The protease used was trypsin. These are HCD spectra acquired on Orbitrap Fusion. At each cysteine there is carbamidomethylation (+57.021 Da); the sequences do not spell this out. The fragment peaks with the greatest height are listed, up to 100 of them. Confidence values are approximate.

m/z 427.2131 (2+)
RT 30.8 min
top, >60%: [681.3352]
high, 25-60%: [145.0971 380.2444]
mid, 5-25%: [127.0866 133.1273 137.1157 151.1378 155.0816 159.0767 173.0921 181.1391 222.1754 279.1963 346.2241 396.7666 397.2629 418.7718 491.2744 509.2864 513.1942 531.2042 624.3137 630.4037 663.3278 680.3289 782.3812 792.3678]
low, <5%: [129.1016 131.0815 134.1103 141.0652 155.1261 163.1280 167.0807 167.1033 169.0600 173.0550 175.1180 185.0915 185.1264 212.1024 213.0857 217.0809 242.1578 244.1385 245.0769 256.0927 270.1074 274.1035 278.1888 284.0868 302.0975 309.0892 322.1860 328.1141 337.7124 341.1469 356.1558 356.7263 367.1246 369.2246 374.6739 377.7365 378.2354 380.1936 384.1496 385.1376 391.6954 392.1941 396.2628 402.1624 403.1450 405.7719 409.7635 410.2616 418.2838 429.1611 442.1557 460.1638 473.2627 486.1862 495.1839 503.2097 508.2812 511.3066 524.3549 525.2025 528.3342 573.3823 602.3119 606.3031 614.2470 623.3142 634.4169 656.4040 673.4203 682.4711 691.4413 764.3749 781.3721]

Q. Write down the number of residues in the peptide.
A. Residue count: 9.

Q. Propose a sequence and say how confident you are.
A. ATGDETGAK[+4.0251]
How sure: very strong

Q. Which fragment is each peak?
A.
* 131.0815 = internal-TG-CO
* 133.1273 = y1-H2O
* 134.1103 = y1-NH3
* 141.0652 = internal-TG-H2O
* 145.0971 = a2
* 151.1378 = y1
* 155.0816 = b2-H2O
* 159.0767 = internal-TG
* 173.0550 = internal-GD
* 173.0921 = b2
* 212.1024 = b3-H2O
* 217.0809 = internal-DE-CO
* 222.1754 = y2
* 245.0769 = internal-DE
* 256.0927 = internal-TGD-H2O
* 274.1035 = internal-TGD
* 279.1963 = y3
* 284.0868 = internal-GDE-H2O
* 302.0975 = internal-GDE
* 380.2444 = y4
* 391.6954 = y8++
* 403.1450 = internal-TGDE
* 491.2744 = y5-H2O
* 509.2864 = y5
* 606.3031 = y6-H2O
* 614.2470 = b7-H2O
* 624.3137 = y6
* 663.3278 = y7-H2O
* 681.3352 = y7
* 764.3749 = y8-H2O
* 782.3812 = y8